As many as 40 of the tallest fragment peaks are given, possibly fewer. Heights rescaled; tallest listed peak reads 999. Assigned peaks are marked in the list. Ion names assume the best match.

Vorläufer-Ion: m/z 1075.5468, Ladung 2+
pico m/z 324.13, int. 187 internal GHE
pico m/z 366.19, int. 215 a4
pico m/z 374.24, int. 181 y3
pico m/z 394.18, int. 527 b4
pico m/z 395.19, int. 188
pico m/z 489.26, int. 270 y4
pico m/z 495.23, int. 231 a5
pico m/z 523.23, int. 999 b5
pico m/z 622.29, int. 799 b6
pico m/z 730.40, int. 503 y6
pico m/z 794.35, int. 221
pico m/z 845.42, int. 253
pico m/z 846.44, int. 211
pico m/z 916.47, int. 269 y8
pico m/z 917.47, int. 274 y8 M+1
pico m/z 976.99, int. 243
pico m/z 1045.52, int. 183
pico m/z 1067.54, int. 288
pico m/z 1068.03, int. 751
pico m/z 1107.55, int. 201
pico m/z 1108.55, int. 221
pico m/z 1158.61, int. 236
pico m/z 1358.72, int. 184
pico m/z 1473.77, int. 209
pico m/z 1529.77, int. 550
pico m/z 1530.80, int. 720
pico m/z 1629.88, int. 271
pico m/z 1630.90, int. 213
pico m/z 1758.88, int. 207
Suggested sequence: AQGHEVGNSLLQADQLDQVK
How sure: probable, 90%
Other candidates: nothing close
Formula: C90H148N28O33
Monoisotopic mass: 2149.0764 Da
Error: +1.2 ppm
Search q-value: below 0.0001
Source protein: Phosphoglycerate kinase (pgk, A0A9R0NVD3)
Precursor neutral mass: 2149.079 Da
Residues whose order the peaks leave open: A1-H4, G7-Q12, A13-D14, Q15-L16, Q18-K20

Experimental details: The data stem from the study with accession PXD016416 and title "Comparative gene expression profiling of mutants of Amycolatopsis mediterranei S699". The sample comes from Amycolatopsis mediterranei S699. Cells lysed in SDS/DTT buffer with heat-freeze cycles and bead beating, acetone/TCA precipitation, trypsin digestion (in-solution or in-gel), nanoLC C18 reversed-phase with data-dependent MS/MS on an Orbitrap. The sample: material: cells. Digestion of the proteins employed trypsin. The mass spectrometer used for acquisition was Q Exactive.